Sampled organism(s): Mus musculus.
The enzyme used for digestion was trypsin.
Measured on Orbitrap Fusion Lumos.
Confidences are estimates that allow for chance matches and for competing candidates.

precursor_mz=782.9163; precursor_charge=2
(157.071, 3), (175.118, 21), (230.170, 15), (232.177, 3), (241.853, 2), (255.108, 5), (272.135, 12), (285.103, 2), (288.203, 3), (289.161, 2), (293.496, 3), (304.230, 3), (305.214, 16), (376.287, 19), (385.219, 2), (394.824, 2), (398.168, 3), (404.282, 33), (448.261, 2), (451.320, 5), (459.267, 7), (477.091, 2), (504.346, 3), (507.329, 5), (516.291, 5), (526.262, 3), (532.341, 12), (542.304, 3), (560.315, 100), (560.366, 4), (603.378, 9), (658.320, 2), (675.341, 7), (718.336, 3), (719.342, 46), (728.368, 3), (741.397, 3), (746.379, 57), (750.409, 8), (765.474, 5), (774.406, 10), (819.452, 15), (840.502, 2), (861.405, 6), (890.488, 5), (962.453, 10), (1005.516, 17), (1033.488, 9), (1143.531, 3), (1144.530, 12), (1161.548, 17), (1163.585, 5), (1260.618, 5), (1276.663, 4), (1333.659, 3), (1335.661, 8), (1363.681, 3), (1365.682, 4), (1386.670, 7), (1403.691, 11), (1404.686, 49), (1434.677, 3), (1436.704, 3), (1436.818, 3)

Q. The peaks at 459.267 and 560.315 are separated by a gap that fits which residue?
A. The gap equals 101.048 and corresponds to threonine (T), which has a residue mass of 101.048.

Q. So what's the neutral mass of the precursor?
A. Taking the proton mass 1.00728 off the m/z and then multiplying by 2 gives 1563.818 Da.

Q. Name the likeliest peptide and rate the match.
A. [+304.2071]-VQATDADTGLNR
P(correct): 99%

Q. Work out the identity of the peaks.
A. 175.118 -> y1, 272.135 -> y2-NH3, 289.161 -> y2, 305.214 -> tag ion, 376.287 -> a1, 385.219 -> y3-NH3, 404.282 -> b1, 459.267 -> y4, 504.346 -> a2, 532.341 -> b2, 542.304 -> y5-H2O, 560.315 -> y5, 603.378 -> b3, 658.320 -> y6-NH3, 675.341 -> y6, 728.368 -> y7-H2O, 746.379 -> y7, 774.406 -> precursor-NH3 2+, 819.452 -> b5, 861.405 -> y8, 890.488 -> b6, 962.453 -> y9, 1005.516 -> b7, 1033.488 -> y10, 1143.531 -> y11-H2O, 1144.530 -> y11-NH3, 1161.548 -> y11, 1163.585 -> b9, 1276.663 -> b10

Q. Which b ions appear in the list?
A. b1, b2, b3, b5, b6, b7, b9 and b10.

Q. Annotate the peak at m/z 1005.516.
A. That's b7 at m/z 1005.516, in other words the first 7 residues (VQATDAD), charge 1+.